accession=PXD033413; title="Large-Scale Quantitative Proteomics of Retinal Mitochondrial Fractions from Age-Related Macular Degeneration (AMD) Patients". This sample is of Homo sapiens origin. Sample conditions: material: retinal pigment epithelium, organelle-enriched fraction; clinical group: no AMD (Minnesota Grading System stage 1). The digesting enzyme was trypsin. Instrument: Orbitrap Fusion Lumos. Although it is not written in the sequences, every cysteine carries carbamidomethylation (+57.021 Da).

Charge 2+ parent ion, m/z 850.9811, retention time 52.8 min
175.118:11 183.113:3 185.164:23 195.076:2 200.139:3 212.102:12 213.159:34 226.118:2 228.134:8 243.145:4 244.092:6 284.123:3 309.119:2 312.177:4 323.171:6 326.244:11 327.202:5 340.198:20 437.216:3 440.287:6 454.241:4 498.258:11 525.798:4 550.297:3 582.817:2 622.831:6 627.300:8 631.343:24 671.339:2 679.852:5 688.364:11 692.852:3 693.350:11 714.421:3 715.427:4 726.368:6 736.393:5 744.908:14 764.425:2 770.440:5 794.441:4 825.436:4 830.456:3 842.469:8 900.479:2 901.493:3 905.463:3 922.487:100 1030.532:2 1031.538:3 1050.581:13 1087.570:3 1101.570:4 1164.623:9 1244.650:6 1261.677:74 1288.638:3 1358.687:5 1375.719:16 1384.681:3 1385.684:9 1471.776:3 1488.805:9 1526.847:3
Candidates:
1. IVLNPNKPVVEWHR (confident, 99%)
Calculated mass: 1699.9522 Da; Error: -2.7 ppm; Bonds covered: 13 of 13; From protein: ADP-dependent glucokinase (ADPGK, Q9BRR6); Protein positions: 444-457; Precursor neutral mass: 1699.948 Da; Order not fixed by the main ion series: none
Annotation:
y(1): 175.118
y(2): 312.177
y(3): 498.258
y(4): 627.300
y(5): 726.368
y(6): 825.436
y(7): 922.487
y(8): 1050.581
y(8)(2+): 525.798
y(9): 1164.623
y(9)(2+): 582.817
y(10): 1261.677
y(10)(2+): 631.343
y(11): 1375.719
y(11)(2+): 688.364
y(12): 1488.805
y(12)(2+): 744.908
y(13)(2+): 794.441
b(2): 213.159
b(3): 326.244
b(4): 440.287
b(13): 1526.847
y(7)-17: 905.463
y(10)-17: 1244.650
y(10)-17(2+): 622.831
y(11)-17: 1358.687
y(11)-17(2+): 679.852
y(12)-17: 1471.776
y(12)-17(2+): 736.393
a(2): 185.164
prec-17(2+): 842.469
internal-LN-28: 200.139
internal-NP: 212.102
internal-LN: 228.134
internal-NK: 243.145
internal-VLN: 327.202
internal-PNK: 340.198
internal-NPNK: 454.241